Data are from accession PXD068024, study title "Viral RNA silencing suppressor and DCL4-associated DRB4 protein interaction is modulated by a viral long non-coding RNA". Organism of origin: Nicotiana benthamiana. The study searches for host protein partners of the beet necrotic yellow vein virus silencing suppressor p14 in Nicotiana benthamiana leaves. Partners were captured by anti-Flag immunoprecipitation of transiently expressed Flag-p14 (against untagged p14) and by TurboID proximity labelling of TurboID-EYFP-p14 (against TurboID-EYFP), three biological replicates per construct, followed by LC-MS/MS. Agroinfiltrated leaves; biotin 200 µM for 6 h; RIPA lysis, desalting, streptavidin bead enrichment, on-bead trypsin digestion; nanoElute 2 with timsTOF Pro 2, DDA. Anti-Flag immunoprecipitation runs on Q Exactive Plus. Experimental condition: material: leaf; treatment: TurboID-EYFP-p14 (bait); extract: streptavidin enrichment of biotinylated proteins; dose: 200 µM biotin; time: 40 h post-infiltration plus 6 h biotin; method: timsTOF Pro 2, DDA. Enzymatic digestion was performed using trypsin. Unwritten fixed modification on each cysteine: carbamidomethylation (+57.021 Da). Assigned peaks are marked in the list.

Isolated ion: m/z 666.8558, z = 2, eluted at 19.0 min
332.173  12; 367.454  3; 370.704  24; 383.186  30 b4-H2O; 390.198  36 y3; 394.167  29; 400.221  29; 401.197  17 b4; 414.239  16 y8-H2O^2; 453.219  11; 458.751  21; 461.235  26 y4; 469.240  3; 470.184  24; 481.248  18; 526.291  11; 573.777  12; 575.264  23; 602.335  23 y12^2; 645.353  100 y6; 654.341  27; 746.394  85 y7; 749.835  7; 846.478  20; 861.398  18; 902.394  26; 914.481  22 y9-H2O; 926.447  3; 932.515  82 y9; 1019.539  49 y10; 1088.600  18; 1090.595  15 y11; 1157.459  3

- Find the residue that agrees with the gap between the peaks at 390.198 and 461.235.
  The gap is 71.037, which matches alanine (A), residue mass 71.037.

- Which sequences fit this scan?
  1) EIASSVTAIANEK | 99%

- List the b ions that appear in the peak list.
  b4.

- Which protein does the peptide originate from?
  Eukaryotic translation initiation factor 3 subunit J (LOC104241632, A0A1U7XS50, Nicotiana sylvestris), residues 168 to 180; number of other genes with the same peptide: 1.

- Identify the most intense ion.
  m/z 645.353 is labelled y6, which refers to the last 6 residues (AIANEK), charge 1+.